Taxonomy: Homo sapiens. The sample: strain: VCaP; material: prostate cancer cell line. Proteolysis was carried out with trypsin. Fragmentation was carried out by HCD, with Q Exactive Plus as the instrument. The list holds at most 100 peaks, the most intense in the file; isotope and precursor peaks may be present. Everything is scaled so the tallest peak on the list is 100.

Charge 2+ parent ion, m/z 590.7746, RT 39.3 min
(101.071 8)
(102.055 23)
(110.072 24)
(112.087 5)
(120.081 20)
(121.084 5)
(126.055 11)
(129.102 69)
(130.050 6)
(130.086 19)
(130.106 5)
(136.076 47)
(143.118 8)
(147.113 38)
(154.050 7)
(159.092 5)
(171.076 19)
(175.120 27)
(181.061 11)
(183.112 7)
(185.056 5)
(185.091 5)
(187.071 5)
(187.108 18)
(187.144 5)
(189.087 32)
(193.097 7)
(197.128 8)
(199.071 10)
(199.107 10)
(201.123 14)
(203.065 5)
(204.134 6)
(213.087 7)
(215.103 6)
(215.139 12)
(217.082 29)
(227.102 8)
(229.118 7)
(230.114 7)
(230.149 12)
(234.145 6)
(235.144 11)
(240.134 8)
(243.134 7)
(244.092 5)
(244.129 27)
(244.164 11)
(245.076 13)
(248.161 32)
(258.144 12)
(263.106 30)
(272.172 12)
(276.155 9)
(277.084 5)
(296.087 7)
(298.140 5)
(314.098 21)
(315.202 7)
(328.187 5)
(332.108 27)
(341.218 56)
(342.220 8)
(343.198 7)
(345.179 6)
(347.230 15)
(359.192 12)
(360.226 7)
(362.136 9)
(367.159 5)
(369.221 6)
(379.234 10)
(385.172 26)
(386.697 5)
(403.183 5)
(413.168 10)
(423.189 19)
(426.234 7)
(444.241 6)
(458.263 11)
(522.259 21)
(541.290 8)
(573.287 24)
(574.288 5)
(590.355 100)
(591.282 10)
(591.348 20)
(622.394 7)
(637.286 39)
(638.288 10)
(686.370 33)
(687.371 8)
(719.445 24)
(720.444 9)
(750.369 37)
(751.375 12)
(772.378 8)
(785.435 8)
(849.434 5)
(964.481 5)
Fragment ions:
147.113  y1 +K
276.155  y2 +E
423.189  y3 +M(ox)
522.259  y4 +V
637.286  y5 +D
750.369  y6 +I
849.434  y7 +V
217.082  b2 +ES
332.108  b3 +D
129.102  y1-H2O
130.086  y1-NH3
258.144  y2-H2O
359.192  y3-CH4SO
458.263  y4-CH4SO
573.287  y5-CH4SO
686.370  y6-CH4SO
785.435  y7-CH4SO
199.071  b2-H2O
314.098  b3-H2O
413.168  b4-H2O
102.055  a1
189.087  a2
328.187  int DVI
362.136  int DVM(ox)
130.106  y1-H2O isotope
574.288  y5-CH4SO isotope
638.288  y5 isotope
687.371  y6-CH4SO isotope
751.375  y6 isotope
Potential peptides: {"ESDVIDVM(ox)EK": "99%"}
PTMs: oxidation on M8 | Formula: C48H81N11O21S | Monoisotopic mass: 1179.5329 Da | Mass error: +1.5 ppm | Matched intensity: 38% | Source protein: Sorbin and SH3 domain-containing protein 2 (SORBS2, O94875) | Taxon: Homo sapiens | Observed mass: 1179.535 Da | Residues the ladder does not order: E1-S2